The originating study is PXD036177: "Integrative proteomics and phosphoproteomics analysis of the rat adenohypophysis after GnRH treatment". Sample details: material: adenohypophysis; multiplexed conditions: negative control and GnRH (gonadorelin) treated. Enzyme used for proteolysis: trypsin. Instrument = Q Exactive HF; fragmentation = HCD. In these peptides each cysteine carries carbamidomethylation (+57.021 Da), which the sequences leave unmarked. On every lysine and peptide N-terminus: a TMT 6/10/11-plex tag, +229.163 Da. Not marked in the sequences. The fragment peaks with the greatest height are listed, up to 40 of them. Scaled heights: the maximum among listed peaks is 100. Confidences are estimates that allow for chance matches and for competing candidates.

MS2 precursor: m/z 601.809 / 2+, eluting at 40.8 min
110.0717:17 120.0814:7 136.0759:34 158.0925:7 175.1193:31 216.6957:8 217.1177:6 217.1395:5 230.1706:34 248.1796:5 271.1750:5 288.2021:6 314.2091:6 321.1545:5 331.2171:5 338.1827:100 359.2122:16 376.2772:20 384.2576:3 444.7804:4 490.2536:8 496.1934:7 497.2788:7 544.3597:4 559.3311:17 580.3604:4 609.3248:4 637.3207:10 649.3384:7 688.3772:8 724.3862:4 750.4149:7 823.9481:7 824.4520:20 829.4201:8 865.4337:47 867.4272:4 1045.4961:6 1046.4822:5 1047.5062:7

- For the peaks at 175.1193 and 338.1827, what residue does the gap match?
  The distance between the peaks is 163.0634, which fits the residue mass of tyrosine (Y), 163.0633.

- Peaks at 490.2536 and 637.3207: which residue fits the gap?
  The match is phenylalanine (F): gap 147.0671, residue mass 147.0684.

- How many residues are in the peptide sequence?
  Length: 7 residues.

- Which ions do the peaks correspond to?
  y1 175.12
y2 338.18
b1 359.21
b2 490.25
b3 637.32
b5 865.43
y1-NH3 158.09
y2-NH3 321.15
a1 331.22
a3 609.32
Imm-F 120.08
Imm-Y 136.08
cleaved tag 230.17

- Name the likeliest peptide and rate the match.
  EMFLDYR (confidence 99%)